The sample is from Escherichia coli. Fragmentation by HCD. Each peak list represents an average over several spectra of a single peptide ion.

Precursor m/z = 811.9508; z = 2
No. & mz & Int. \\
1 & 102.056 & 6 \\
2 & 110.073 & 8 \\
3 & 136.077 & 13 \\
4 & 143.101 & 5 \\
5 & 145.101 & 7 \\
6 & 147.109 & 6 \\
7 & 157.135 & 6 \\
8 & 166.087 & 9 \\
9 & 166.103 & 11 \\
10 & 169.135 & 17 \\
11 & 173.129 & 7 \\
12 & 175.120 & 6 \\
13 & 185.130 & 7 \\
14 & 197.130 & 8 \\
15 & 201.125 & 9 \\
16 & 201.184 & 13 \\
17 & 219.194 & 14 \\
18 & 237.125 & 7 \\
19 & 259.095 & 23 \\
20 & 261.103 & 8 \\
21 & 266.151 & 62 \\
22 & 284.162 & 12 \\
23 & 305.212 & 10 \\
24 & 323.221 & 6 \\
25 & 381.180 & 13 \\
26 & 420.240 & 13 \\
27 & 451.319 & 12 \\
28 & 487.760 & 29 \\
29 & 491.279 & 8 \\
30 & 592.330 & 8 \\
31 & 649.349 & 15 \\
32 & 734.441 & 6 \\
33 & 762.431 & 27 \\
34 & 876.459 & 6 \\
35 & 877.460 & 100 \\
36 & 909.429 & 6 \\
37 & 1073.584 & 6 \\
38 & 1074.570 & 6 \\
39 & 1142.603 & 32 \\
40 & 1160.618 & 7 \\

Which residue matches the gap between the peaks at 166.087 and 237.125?
For a gap of 71.038, the match is alanine (A), with residue mass 71.037.

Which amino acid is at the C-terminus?
That is phenylalanine (F).

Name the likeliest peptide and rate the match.
#1 [+304.2054]-DATGIDPVSLIAF (99%)

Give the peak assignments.
b6: 877.46
internal PVS-H2O: 266.15
b9-H2O: 1142.60
b5: 762.43
internal PV-CO: 169.14
b4: 649.35
b1: 420.24
internal PVS: 284.16
intact tag: 305.21
internal SL: 201.13
y1: 166.09
b2: 491.28
b3: 592.33
internal PV: 197.13
internal SL-CO: 173.13
y2: 237.13
internal IA: 185.13
b9: 1160.62
b8 M+1: 1074.57
b8: 1073.58
internal IA-CO: 157.14
a5: 734.44

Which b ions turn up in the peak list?
b1, b2, b3, b4, b5, b6, b8 and b9.

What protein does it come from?
Large ribosomal subunit protein uL4 (rplD, P60723), residues 171 to 183.